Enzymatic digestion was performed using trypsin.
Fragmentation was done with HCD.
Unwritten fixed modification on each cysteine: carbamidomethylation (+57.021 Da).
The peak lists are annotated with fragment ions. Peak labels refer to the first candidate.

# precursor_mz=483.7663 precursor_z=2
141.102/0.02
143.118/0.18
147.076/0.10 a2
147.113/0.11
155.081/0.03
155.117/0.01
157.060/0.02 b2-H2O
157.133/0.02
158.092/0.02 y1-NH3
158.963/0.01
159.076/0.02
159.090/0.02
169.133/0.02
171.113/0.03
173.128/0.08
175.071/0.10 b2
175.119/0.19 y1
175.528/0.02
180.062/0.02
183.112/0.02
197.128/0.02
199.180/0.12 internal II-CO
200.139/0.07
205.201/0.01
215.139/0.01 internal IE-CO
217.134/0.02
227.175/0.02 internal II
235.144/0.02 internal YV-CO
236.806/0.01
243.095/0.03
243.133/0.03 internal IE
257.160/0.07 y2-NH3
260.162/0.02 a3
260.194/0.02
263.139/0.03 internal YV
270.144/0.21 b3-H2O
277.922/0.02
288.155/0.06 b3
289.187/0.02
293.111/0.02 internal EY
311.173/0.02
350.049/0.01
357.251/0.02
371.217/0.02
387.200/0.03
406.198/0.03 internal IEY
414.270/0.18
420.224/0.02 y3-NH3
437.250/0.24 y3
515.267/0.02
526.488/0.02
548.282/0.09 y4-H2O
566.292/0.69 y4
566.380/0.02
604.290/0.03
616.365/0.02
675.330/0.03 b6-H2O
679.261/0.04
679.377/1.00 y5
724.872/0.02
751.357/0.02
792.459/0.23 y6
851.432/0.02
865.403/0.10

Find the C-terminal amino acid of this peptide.
Residue: arginine (R).

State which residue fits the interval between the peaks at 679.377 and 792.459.
The difference is 113.082, which corresponds to leucine or isoleucine (L/I), residue mass 113.084.

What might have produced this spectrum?
SSIIEYVR
Confidence: firm

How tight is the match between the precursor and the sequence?
Theoretical m/z 483.7664; mass error -0.2 ppm.

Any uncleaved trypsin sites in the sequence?
Missed cleavages: none.

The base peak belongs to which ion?
m/z 679.377 = y5; the last 5 residues (IEYVR), charge 1+.

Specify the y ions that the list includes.
y1, y3, y4, y5 and y6.